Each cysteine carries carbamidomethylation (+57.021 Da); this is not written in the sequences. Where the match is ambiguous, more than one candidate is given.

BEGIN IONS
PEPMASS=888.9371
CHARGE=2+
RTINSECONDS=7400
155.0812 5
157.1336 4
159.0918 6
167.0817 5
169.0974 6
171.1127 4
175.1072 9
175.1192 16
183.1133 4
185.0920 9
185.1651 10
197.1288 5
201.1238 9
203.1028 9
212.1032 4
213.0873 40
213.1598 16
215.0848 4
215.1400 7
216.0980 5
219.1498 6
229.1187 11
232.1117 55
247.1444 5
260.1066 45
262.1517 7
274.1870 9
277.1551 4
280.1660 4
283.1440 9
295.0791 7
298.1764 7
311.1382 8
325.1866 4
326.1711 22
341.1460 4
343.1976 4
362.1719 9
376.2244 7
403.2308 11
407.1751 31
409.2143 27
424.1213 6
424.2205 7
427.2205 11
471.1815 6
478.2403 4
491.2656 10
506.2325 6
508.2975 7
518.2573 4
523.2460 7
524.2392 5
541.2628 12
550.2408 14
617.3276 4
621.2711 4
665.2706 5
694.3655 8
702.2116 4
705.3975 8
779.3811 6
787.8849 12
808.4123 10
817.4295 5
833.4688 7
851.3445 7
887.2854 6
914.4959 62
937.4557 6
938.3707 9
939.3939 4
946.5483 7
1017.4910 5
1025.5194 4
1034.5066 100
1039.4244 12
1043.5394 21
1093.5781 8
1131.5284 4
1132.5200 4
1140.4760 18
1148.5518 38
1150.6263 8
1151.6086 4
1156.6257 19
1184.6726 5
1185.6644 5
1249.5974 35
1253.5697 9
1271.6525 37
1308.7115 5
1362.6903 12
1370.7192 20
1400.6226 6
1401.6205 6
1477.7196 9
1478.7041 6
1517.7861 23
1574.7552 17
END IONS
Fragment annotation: y1 = 175.1192, a2 = 232.1117, b2 = 260.1066, y2 = 274.1870, internal PTV-H2O = 280.1660, internal PTV = 298.1764, internal EPTV = 427.2205, y5 = 617.3276, y8 = 914.4959, y9-H2O = 1025.5194, y9 = 1043.5394, y10 = 1156.6257, y11 = 1271.6525, y12 = 1370.7192
Hits:
  CVM[Oxidation]VDLEPTVIDDVR | confident, 98%
PTMs: oxidation on M3; Elemental formula: C74H125N19O27S2; Matched intensity: 27%; Bond coverage: 9 of 14; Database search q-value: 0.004; Precursor neutral mass: 1775.860 Da; Residues the ladder does not order: C1-V2, P8-V10, I11-D13

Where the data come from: The peptides come from proteins digested with trypsin. The instrument in this experiment was Q Exactive.